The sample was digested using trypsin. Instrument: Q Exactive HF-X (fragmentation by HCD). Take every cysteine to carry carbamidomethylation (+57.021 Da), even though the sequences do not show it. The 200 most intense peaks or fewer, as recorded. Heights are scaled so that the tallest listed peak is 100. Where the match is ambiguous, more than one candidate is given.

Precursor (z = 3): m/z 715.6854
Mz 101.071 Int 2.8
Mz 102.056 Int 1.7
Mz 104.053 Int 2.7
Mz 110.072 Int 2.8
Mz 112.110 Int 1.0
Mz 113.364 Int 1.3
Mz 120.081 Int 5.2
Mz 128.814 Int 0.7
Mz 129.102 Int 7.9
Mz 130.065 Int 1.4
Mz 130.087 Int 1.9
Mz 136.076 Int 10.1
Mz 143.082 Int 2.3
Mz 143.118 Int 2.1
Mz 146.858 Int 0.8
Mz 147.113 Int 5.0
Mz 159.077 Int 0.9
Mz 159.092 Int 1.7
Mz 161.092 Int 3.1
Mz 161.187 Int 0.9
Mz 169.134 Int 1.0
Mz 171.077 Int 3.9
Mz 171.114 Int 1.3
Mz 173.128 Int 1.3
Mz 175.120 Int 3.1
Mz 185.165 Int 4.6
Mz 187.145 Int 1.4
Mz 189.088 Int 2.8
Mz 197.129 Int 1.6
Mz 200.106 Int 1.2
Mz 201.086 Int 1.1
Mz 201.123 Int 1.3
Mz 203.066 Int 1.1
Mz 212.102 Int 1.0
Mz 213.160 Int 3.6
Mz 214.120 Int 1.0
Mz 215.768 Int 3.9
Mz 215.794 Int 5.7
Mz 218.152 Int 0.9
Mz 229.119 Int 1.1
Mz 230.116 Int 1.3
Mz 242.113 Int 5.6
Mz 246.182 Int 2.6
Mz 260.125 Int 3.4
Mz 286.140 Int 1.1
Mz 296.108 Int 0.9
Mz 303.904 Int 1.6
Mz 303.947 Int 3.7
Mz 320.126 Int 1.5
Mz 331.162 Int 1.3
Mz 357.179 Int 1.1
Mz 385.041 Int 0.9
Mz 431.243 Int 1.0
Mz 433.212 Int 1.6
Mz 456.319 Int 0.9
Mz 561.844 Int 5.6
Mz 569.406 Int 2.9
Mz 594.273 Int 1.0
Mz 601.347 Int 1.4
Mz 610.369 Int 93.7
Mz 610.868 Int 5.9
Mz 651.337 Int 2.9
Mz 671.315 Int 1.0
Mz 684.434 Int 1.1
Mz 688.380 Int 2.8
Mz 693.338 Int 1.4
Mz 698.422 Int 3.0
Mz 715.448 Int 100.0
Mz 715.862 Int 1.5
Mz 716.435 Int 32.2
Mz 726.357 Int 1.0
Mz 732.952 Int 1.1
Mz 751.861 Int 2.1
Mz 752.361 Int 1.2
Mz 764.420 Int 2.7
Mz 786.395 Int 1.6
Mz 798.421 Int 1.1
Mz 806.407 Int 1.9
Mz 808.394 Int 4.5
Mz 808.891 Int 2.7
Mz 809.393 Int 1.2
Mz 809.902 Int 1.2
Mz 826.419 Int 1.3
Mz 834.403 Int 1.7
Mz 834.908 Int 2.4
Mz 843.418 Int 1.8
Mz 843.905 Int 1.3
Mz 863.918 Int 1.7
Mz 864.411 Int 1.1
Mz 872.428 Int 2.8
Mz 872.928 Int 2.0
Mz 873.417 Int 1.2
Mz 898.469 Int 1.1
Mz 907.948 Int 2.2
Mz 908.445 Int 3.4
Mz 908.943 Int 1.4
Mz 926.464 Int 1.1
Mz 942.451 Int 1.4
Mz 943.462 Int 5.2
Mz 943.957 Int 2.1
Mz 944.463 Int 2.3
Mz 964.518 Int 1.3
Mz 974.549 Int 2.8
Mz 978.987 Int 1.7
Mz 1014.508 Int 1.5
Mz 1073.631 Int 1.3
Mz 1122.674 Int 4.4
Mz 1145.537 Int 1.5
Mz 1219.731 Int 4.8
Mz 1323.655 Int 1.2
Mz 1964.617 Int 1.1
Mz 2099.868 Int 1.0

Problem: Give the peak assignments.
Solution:
immonium Q	101.07
immonium E	102.06
immonium M	104.05
immonium H	110.07
y(1)-18	129.10
y(1)-17	130.09
y(1)	147.11
a(2)	161.09
b(2)-18	171.08
b(2)	189.09
y(2)-17	201.12
int SAA-18	212.10
int AAA	214.12
y(2)	218.15
int SAA	230.12
b(3)-18	242.11
b(3)	260.13
b(4)	331.16
int QLD	357.18
y(6)	693.34
y(13)^2+	751.86
y(13)^2+ 13C	752.36
y(7)	806.41
y(14)^2+	808.39
y(14)^2+ 13C	808.89
y(14)^2+ 13C2	809.39
b(16)^2+	834.91
y(15)-17^2+	863.92
y(15)^2+	872.43
y(15)^2+ 13C	872.93
y(16)^2+	907.95
y(16)^2+ 13C	908.45
y(16)^2+ 13C2	908.94
y(8)	943.46
y(8) 13C	944.46
y(18)^2+	978.99
y(9)	1014.51
y(10)	1145.54

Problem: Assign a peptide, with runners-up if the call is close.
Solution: TSAAAQLDELMAHLSEMQAK
Match confidence: secure, 99%
Likely also present: VLPPELVDLPLVK (2+), giving b(2) 213.16, y(2) 246.18, y(4) 456.32, y(5) 569.41, y(6) 684.43, b(10) 1073.63, y(10) 1122.67, y(11) 1219.73